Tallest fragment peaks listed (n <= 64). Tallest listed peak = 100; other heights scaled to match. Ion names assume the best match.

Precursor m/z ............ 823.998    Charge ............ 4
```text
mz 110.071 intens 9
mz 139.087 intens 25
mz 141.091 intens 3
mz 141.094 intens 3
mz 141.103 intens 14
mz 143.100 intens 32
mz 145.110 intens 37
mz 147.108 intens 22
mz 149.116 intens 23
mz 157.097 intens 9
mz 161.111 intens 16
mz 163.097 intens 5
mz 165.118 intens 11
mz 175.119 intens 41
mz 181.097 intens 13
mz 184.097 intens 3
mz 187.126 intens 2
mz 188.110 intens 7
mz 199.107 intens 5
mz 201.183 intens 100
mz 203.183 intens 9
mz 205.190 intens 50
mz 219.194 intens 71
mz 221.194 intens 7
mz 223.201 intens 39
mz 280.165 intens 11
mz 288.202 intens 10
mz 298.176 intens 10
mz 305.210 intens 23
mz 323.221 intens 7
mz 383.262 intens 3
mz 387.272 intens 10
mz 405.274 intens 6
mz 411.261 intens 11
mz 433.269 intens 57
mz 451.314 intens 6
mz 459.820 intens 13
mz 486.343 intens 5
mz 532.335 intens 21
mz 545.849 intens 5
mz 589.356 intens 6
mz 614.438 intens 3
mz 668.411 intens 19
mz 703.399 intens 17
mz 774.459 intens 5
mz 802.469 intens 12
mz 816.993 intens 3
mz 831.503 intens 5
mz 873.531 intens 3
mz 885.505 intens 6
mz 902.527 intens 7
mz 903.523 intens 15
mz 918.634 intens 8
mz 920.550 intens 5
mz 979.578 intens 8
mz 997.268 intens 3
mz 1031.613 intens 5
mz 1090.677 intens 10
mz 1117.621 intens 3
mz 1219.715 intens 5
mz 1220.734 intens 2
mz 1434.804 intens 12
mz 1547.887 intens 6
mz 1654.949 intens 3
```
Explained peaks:
175.119  y1
288.202  y2
387.272  y3
486.343  y4
918.634  y5
459.820  y5²⁺
1090.677  y7
545.849  y7²⁺
1219.715  y8
1434.804  y10
1547.887  y11
774.459  y11²⁺
979.578  y15²⁺
433.269  b1
532.335  b2
589.356  b3
703.399  b4
802.469  b5
903.523  b6
668.411  b7²⁺
816.993  b10²⁺
873.531  b11²⁺
451.314  y5-NH3²⁺
885.505  b6-H2O
405.274  a1
280.165  int(PTV-H2O)
298.176  int(PTV)
411.261  int(PTVI)
305.210  cleaved tag
Likeliest peptide: [iTRAQ8plex]-QVGNVTK[iTRAQ8plex]PTVIISQEGDK[iTRAQ8plex]VVIR, almost certain, 99%
Mods: an iTRAQ 8-plex tag on the N-terminus, an iTRAQ 8-plex tag on K7 and an iTRAQ 8-plex tag on K18 | Theoretical neutral mass: 3291.9646 Da | Explained intensity: 39% | From protein: Cellular retinoic acid-binding protein 1 (A0A3Q1GP87) | Order not shown by the fragments: P8-V10, S13-Q14, G16-D17

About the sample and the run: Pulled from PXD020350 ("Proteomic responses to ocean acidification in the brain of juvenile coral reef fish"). Derived from Acanthochromis polyacanthus. Experimental condition: material: whole brain; time: juvenile, 5 weeks old; extract: protein, tryptic peptides, SCX fractionated; mixed channels: control and elevated CO2 (short-term, long-term, inter-generational) for sensitive and tolerant parental phenotypes. Protein cleavage by trypsin. Recorded on Q Exactive HF.